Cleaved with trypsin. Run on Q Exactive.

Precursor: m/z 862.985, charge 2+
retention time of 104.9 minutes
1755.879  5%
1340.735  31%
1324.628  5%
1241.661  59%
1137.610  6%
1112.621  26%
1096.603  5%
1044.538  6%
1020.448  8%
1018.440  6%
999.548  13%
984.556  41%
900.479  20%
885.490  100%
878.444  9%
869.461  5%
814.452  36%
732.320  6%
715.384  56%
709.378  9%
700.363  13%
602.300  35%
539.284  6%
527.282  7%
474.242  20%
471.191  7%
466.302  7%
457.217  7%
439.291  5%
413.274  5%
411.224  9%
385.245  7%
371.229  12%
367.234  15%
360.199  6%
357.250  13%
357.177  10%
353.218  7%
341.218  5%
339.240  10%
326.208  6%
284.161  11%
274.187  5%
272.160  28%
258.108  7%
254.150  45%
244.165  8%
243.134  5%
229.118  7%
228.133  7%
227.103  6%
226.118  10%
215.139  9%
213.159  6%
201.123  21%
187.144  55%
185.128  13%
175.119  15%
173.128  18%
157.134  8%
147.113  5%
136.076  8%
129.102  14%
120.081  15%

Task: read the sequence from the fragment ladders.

The neutral mass calculated from the precursor m/z 862.985 and charge 2+ is 1723.955 Da.

Series: y; read from: C-terminus; start: water plus a proton (19.018):
y1 175.119: +156.101 = R
y3 360.199: +185.080 = a gap, perhaps A + N, or G + Q
y4 474.242: +114.043 = N
y5 602.300: +128.058 = Q
y6 715.384: +113.084 = L/I
y7 814.452: +99.068 = V
y8 885.490: +71.038 = A
y9 984.556: +99.066 = V
y10 1112.621: +128.065 = Q
y11 1241.661: +129.040 = E
y12 1340.735: +99.074 = V
Mass difference, last y ion to MH+: 384.23 = residues not identified by this step

Beginning at a proton (1.007), read the b ions from the N-terminus:
b2 185.128: +184.121 = a gap, perhaps A + L/I
b3 272.160: +87.032 = S
b4 385.245: +113.085 = L/I

The steps fix <184.121>SLVEQVAVLQN<185.080>R, where a mass stands for residues that they leave open. L = Leu or Ile.

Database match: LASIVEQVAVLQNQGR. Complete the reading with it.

LA accounts for the 184.121 gap (calc. 184.121).
QG accounts for the 185.080 gap (calc. 185.080).
Calculated mass 1723.958 Da; observed 1723.955 Da.

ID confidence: 99%
Peaks accounted for: y8 (885.490); y11 (1241.661); y6 (715.384); b3-H2O (254.150); y9 (984.556); y7 (814.452); y5 (602.300); y12 (1340.735); b3 (272.160); y10 (1112.621); internal-SI (201.123); y4 (474.242); internal-SI-CO (173.128); b4-H2O (367.234); y1 (175.119); a4 (357.250); b2 (185.128); internal-ASIV (371.229); internal-VEQ (357.177); a2 (157.134); a3 (244.165); b5-H2O (466.302); y4-NH3 (457.217); b4 (385.245); internal-VE (229.118); internal-EQ (258.108); internal-QV (228.133); internal-IV (213.159); y3 (360.199); internal-VLQ (341.218)